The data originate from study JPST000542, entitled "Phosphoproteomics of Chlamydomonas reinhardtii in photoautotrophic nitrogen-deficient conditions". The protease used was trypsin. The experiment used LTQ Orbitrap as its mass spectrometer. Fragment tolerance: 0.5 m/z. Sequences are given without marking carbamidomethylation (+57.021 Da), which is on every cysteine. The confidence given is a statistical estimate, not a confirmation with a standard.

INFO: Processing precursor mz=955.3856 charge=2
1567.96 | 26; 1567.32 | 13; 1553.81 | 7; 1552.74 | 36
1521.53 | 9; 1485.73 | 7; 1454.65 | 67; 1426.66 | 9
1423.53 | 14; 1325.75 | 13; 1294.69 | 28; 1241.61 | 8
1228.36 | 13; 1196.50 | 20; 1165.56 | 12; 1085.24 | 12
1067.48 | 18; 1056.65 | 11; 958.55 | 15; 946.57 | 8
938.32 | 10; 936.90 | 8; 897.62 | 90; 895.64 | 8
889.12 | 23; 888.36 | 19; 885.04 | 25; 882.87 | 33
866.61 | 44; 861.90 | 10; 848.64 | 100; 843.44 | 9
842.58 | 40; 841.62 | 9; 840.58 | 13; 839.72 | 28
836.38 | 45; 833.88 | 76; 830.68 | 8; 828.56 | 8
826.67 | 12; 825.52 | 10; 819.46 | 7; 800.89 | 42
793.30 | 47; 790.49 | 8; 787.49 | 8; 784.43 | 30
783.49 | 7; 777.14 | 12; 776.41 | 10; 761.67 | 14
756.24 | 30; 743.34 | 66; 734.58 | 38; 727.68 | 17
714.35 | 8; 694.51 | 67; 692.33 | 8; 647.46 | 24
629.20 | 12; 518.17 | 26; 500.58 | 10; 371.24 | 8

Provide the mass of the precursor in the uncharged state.
Neutral mass: 1908.757 Da; formula: (m/z − 1.00728) × 2.

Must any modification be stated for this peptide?
Yes. To report: phosphorylation on S2 and phosphorylation on S8.

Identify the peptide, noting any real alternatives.
AS(ph)ADCLRS(ph)LEEEELK, secure, 99%

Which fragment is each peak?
{"y11-H3PO4^2": 694.51, "y11^2": 743.34, "y13^2": 836.38, "y12^2": 800.89, "b7-H3PO4": 756.24, "y4": 518.17, "y7": 889.12, "y8-H3PO4": 958.55, "b12-H3PO4": 1423.53, "y10": 1325.75, "b10-H3PO4": 1165.56, "y5-H2O": 629.20, "y6": 776.41, "b12": 1521.53, "y3-H2O": 371.24, "y13-H3PO4^2": 787.49, "parent-H2O^2": 946.57, "y11": 1485.73}